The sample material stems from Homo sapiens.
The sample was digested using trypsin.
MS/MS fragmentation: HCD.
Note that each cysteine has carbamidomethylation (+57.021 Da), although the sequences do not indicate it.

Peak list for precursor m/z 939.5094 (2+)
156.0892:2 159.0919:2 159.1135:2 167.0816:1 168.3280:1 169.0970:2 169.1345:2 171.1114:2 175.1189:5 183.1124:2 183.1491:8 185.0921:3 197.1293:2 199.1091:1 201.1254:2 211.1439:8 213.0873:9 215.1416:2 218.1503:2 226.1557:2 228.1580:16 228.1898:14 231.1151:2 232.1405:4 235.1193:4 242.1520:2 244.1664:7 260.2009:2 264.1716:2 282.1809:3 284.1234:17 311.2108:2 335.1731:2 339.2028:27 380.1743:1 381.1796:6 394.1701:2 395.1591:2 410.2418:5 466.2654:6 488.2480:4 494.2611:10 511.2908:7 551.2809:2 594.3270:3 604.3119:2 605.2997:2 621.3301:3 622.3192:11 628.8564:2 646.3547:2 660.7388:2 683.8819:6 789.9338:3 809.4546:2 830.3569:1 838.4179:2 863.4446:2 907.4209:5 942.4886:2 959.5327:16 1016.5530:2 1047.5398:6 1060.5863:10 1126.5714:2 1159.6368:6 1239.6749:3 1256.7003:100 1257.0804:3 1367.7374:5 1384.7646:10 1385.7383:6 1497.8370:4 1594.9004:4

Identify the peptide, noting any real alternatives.
PDAPLQPVTPLQLFEGR 99%

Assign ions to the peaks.
internal AP: 169.0970
internal PV-CO: 169.1345
internal TP-CO: 171.1114
y1: 175.1189
internal VT-H2O: 183.1124
internal PL-CO: 183.1491
a2: 185.0921
internal PV: 197.1293
internal TP: 199.1091
internal VT: 201.1254
internal PL: 211.1439
b2: 213.0873
y2: 232.1405
internal LQ: 242.1520
internal APL: 282.1809
b3: 284.1234
internal PLQ: 339.2028
b4: 381.1796
internal APLQ: 410.2418
a5: 466.2654
b5: 494.2611
a6: 594.3270
b6-H2O: 604.3119
b6-NH3: 605.2997
y5: 621.3301
b6: 622.3192
y11 2+: 628.8564
y12-H2O 2+: 683.8819
y8-NH3: 942.4886
y8: 959.5327
b10: 1016.5530
y9: 1060.5863
y10: 1159.6368
b12-H2O: 1239.6749
y11: 1256.7003
y12-NH3: 1367.7374
y12: 1384.7646
y13: 1497.8370
y14: 1594.9004

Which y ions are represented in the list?
y1, y2, y5, y8, y9, y10, y11, y12, y13 and y14.

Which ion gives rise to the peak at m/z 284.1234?
It is b3 at m/z 284.1234: the first 3 residues (PDA), charge 1+.

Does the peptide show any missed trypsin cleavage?
No site was missed.